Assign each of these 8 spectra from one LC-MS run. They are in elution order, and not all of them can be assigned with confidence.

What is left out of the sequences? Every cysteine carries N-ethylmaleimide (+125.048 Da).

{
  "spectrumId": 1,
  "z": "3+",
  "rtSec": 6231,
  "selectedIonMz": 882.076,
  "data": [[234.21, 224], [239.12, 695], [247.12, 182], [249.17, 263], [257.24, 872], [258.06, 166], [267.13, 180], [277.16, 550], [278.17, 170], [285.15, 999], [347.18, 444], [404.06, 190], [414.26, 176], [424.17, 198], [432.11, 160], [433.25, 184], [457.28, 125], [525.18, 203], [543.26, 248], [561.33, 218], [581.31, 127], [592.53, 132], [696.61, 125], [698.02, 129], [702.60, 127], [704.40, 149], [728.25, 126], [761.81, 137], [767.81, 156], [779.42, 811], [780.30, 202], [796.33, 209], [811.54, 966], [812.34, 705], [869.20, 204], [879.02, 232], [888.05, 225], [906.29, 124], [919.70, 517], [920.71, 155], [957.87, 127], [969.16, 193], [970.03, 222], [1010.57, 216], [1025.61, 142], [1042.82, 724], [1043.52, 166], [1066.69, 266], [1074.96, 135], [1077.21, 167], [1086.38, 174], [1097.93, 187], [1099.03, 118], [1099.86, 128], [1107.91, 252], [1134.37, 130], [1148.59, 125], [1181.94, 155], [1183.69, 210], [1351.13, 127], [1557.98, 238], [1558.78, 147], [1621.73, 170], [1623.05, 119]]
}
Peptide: [Acetyl]-ELFEFVTDPSITHENM[Oxidation]DAYLSK
Estimated confidence: favoured, 70%
Also possible: something unlisted - outside chance, 30%
Ion assignments:
- 234.21: y2
- 347.18: y3
- 581.31: y5
- 696.61: y6
- 1086.38: y9
- 1621.73: y14
- 811.54: y14^2
- 869.20: y15^2
- 919.70: y16^2
- 969.16: y17^2
- 1042.82: y18^2
- 285.15: b2
- 432.11: b3
- 561.33: b4
- 267.13: b2-H2O
- 414.26: b3-H2O
- 543.26: b4-H2O
- 702.60: b12-H2O^2
- 257.24: a2
- 779.42: a6 or b13^2

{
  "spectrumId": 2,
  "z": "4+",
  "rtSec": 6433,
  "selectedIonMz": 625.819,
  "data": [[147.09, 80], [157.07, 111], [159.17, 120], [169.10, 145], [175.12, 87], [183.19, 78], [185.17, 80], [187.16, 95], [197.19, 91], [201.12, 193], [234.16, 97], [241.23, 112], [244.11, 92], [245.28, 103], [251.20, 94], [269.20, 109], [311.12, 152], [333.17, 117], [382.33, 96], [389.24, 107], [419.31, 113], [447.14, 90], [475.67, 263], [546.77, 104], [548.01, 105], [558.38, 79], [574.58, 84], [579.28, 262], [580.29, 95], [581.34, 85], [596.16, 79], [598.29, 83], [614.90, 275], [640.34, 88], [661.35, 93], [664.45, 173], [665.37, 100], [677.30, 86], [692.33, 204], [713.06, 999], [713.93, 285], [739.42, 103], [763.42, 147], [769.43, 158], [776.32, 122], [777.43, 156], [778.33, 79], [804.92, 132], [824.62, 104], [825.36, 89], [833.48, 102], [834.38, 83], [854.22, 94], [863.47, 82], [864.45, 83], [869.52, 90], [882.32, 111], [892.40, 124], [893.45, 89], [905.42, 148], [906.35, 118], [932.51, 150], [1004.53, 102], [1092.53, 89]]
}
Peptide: [Acetyl]-LLYM[Oxidation]LAEALPVSHGAHFSGDVSK
Estimated confidence: favoured, 80%
Also possible: something unlisted - outside chance, 20%
Ion assignments:
- 147.09: y1
- 234.16: y2
- 333.17: y3
- 739.42: y7
- 1004.53: y10
- 614.90: y12^2
- 664.45: y13^2
- 713.06: y14^2
- 769.43: y15^2
- 804.92: y16^2
- 869.52: y17^2
- 905.42: y18^2
- 269.20: b2
- 579.28: b4
- 692.33: b5
- 763.42: b6
- 892.40: b7
- 777.43: b14^2
- 241.23: a2
- 864.45: a7
- 580.29: b4 M+1
- 893.45: b7 M+1

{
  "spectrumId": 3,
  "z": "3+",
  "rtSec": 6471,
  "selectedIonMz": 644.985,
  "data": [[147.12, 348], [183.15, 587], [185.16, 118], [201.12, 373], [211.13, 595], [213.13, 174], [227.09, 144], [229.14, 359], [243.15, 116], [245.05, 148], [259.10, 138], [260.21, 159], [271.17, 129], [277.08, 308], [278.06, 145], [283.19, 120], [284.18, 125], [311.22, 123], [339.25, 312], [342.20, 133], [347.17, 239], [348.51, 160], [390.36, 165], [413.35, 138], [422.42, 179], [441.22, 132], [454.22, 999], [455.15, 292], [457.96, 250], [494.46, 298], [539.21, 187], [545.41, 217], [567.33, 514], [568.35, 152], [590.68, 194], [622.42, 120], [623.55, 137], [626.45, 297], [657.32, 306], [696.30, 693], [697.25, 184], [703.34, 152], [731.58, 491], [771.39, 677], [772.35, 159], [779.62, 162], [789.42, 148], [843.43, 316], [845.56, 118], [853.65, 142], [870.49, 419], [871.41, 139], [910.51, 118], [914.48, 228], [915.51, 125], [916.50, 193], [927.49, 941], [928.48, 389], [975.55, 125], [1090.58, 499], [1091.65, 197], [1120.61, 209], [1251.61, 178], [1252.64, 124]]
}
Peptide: [Delta:H(2)C(2)]-IAQDLEM[Oxidation]YGVNYFSIK
Estimated confidence: probable, 90%
Ion assignments:
- 147.12: y1
- 260.21: y2
- 347.17: y3
- 657.32: y5
- 771.39: y6
- 870.49: y7
- 927.49: y8
- 1090.58: y9
- 211.13: b2
- 339.25: b3
- 454.22: b4
- 567.33: b5
- 696.30: b6
- 843.43: b7
- 243.15: y2-NH3
- 910.51: y8-NH3
- 183.15: a2
- 311.22: a3
- 455.15: b4 M+1
- 568.35: b5 M+1
- 697.25: b6 M+1
- 772.35: y6 M+1
- 871.41: y7 M+1
- 928.48: y8 M+1
- 1091.65: y9 M+1

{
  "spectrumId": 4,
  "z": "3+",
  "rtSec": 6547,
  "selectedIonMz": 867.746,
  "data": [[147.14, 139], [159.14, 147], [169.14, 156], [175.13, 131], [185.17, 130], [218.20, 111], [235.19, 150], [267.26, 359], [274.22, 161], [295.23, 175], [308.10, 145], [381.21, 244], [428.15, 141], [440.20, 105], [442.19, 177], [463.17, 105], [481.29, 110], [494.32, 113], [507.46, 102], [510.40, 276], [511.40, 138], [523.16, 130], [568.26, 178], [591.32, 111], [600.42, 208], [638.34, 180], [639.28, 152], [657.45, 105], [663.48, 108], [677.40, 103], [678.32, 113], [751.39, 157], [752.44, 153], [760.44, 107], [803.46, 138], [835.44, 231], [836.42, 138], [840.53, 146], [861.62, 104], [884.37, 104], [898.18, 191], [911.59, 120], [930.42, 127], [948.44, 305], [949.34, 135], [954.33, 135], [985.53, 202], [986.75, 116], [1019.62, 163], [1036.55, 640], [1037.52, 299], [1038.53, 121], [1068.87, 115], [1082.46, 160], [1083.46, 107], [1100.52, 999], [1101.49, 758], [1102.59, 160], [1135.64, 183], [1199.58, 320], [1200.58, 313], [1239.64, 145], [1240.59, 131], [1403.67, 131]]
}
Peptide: FFEGPVTGIFSGYVN[Deamidated]SM[Oxidation]LQEYAK
Estimated confidence: probable, 95%
Ion assignments:
- 147.14: y1
- 218.20: y2
- 381.21: y3
- 510.40: y4
- 638.34: y5
- 751.39: y6
- 985.53: y8
- 1100.52: y9
- 1199.58: y10
- 600.42: y10^2
- 295.23: b2
- 481.29: b4
- 677.40: b6
- 835.44: b8
- 948.44: b9
- 1239.64: b12
- 1082.46: y9-H2O
- 463.17: b4-H2O
- 760.44: b7-H2O
- 930.42: b9-H2O
- 267.26: a2
- 836.42: b8 M+1
- 949.34: b9 M+1
- 1101.49: y9 M+1
- 1240.59: b12 M+1

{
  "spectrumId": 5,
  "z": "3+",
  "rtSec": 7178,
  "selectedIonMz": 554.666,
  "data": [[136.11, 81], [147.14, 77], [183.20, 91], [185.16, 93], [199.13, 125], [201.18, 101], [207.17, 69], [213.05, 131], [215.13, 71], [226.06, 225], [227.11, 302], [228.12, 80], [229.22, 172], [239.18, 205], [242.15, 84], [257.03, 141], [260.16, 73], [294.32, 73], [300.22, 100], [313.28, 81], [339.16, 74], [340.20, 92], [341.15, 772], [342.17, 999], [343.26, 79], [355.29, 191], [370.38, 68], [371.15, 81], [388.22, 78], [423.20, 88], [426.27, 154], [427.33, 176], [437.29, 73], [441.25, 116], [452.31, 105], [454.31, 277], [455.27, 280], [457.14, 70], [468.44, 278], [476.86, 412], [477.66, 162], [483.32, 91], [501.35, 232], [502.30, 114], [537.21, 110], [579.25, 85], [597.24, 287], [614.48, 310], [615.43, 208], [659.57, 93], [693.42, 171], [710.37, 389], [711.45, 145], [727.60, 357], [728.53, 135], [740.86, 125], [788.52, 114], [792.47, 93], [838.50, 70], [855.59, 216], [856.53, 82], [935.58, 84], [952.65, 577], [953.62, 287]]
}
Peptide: [Acetyl]-ITPENLPQILLQLK
Estimated confidence: favoured, 75%
Also possible: something unlisted - outside chance, 25%
Ion assignments:
- 147.14: y1
- 260.16: y2
- 388.22: y3
- 501.35: y4
- 614.48: y5
- 727.60: y6
- 855.59: y7
- 952.65: y8
- 476.86: y8^2
- 597.24: b5
- 710.37: b6
- 468.44: b8^2
- 370.38: y3-H2O
- 838.50: y7-NH3
- 239.18: b2-H2O
- 579.25: b5-H2O
- 229.22: a2
- 455.27: a4
- 483.32: b4 or y4-H2O
- 935.58: b8 or y8-NH3
- 711.45: b6 M+1
- 728.53: y6 M+1
- 856.53: y7 M+1
- 953.62: y8 M+1

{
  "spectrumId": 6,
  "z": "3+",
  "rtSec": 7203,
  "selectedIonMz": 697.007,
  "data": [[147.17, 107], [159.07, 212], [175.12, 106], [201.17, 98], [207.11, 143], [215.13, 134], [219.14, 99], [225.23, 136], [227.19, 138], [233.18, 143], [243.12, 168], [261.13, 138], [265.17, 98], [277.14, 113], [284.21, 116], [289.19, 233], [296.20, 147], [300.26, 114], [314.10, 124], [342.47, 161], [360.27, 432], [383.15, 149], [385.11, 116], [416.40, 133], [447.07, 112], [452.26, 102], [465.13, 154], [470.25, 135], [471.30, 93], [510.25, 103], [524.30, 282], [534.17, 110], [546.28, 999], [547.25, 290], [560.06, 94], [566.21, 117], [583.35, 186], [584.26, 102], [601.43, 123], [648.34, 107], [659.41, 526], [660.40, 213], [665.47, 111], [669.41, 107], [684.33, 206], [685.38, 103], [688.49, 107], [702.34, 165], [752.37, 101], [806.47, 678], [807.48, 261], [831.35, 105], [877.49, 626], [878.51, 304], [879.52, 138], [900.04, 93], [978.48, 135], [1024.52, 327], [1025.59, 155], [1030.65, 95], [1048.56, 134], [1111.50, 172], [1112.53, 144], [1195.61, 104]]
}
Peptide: [Acetyl]-LSASSLTM[Oxidation]ESFAFLWAGGR
Estimated confidence: favoured, 80%
Also possible: something unlisted - outside chance, 20%
Ion assignments:
- 175.12: y1
- 289.19: y3
- 360.27: y4
- 546.28: y5
- 659.41: y6
- 806.47: y7
- 877.49: y8
- 1024.52: y9
- 1111.50: y10
- 243.12: b2
- 314.10: b3
- 601.43: b6
- 702.34: b7
- 978.48: b9
- 296.20: b3-H2O
- 470.25: b5-H2O
- 583.35: b6-H2O
- 684.33: b7-H2O
- 831.35: b8-H2O
- 524.30: b10-H2O^2
- 215.13: a2 or y2-NH3
- 159.07: imm. W
- 547.25: y5 M+1
- 660.40: y6 M+1
- 685.38: b7-H2O M+1
- 807.48: y7 M+1
- 878.51: y8 M+1
- 1025.59: y9 M+1
- 1112.53: y10 M+1

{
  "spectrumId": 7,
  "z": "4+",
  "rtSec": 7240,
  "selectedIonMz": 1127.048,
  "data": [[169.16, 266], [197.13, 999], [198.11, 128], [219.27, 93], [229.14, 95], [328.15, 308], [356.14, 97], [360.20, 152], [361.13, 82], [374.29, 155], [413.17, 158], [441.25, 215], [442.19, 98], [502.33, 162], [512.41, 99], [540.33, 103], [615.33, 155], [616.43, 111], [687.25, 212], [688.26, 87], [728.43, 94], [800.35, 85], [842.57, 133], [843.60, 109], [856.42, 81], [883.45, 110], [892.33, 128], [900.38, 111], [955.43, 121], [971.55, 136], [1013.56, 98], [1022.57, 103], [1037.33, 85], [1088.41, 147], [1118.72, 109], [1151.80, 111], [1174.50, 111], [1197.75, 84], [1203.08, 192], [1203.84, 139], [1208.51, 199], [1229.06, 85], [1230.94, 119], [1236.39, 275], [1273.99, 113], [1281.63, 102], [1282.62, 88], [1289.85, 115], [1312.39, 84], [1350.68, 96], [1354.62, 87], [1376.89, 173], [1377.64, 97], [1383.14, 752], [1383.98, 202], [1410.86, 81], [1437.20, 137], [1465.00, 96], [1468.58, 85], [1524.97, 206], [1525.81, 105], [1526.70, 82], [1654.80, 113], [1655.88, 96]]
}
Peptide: [Delta:H(2)C(2)]-IGYPDDIVSNDNKLNNEYLELNYKEDEYFENIIQNLK
Estimated confidence: probable, 90%
Ion assignments:
- 374.29: y3
- 502.33: y4
- 615.33: y5
- 728.43: y6
- 842.57: y7
- 971.55: y8
- 1118.72: y9
- 1281.63: y10
- 1410.86: y11
- 1654.80: y13
- 1151.80: y18^2
- 1208.51: y19^2
- 1289.85: y20^2
- 1354.62: y21^2
- 1468.58: y23^2
- 1524.97: y24^2
- 1203.08: y29^3
- 1383.14: y34^3
- 1437.20: y35^3
- 197.13: b2
- 360.20: b3
- 687.25: b6
- 800.35: b7
- 169.16: a2
- 688.26: b6 M+1
- 1282.62: y10 M+1
- 1655.88: y13 M+1

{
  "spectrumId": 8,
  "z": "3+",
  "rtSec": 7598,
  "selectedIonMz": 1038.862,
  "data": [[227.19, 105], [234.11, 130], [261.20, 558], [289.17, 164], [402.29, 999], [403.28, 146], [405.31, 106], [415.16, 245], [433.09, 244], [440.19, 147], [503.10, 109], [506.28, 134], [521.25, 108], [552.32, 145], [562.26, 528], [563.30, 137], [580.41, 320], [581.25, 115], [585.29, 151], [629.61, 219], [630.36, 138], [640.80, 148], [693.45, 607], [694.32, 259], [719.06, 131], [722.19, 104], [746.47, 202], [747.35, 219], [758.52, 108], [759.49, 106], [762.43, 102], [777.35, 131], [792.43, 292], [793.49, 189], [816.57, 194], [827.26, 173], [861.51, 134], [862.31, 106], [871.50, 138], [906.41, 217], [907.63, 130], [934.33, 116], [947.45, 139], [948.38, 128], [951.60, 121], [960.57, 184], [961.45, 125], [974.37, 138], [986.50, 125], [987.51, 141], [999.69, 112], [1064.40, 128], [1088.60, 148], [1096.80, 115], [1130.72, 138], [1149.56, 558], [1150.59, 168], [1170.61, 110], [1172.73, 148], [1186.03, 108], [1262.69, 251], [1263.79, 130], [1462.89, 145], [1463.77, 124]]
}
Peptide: [Delta:H(2)C(2)]-VYGSFLVNPESGYNVSLLYDLENLPASK
Estimated confidence: probable, 90%
Ion assignments:
- 234.11: y2
- 402.29: y4
- 758.52: y7
- 871.50: y8
- 986.50: y9
- 1149.56: y10
- 1262.69: y11
- 1462.89: y13
- 289.17: b2
- 433.09: b4
- 580.41: b5
- 693.45: b6
- 792.43: b7
- 906.41: b8
- 777.35: b14^2
- 827.26: b15^2
- 415.16: b4-H2O
- 562.26: b5-H2O
- 861.51: b16-H2O^2
- 261.20: a2
- 552.32: a5
- 403.28: y4 M+1
- 563.30: b5-H2O M+1
- 581.25: b5 M+1
- 694.32: b6 M+1
- 793.49: b7 M+1
- 1150.59: y10 M+1
- 1263.79: y11 M+1
- 1463.77: y13 M+1

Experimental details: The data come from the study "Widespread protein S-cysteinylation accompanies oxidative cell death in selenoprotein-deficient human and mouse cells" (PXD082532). The study covers Homo sapiens and Mus musculus. The study asks whether disrupting selenocysteine metabolism upstream of GPX4 drives oxidative cell death, measuring protein S-cysteinylation. PSTK-knockout human HT-1080 cells and Txnrd1-knockout mouse Pfa1 cells were treated with or without buthionine sulfoximine to deplete glutathione, in the presence of liproxstatin-1, and cysteinylated, NEM-capped and unmodified cysteines were quantified in the same run. Conditions of this sample: extract: in-gel tryptic digest. Protease for the digest: trypsin. Spectra were acquired by HCD fragmentation; the instrument was Orbitrap Fusion Lumos. MS2 resolution: low (0.5 m/z tolerance).